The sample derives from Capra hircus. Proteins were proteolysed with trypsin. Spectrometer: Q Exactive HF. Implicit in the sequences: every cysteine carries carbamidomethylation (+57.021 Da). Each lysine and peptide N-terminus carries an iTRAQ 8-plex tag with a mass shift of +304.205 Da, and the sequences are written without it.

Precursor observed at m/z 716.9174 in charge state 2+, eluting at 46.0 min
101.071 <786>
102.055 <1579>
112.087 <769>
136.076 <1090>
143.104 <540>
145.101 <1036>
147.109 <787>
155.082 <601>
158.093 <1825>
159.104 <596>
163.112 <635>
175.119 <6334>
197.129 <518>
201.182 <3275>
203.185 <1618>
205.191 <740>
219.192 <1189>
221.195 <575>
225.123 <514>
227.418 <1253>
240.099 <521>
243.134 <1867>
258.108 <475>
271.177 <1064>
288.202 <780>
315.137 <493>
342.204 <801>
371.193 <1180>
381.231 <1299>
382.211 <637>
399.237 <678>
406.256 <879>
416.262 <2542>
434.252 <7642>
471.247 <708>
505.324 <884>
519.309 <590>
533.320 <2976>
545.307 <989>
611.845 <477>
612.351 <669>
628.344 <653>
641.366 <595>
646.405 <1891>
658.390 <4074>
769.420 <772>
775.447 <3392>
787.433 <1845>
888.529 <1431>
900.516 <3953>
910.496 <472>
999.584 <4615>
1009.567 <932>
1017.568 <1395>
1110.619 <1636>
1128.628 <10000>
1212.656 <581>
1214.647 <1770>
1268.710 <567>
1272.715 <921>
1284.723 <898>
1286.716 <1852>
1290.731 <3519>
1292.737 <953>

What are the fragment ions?
175.119  y1
288.202  y2
416.262  y3
545.307  y4
658.390  y5
787.433  y6
900.516  y7
999.584  y8
434.252  b1
533.320  b2
646.405  b3
775.447  b4
888.529  b5
1017.568  b6
158.093  y1-NH3
271.177  y2-NH3
399.237  y3-NH3
641.366  y5-NH3
769.420  y6-H2O
1128.628  b7-NH3
406.256  a1
505.324  a2
225.123  int LE-H2O
240.099  int EQ-H2O
243.134  int LE
258.108  int EQ
342.204  int VLE
371.193  int LEQ
101.071  Q immonium
102.055  E immonium
112.087  R-NH3 immonium

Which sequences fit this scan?
EVLELEQLR, confident, 99%

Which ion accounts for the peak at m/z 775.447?
The annotation at m/z 775.447 is b4, which stands for the first 4 residues (EVLE), charge 1+.

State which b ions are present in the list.
b1, b2, b3, b4, b5 and b6.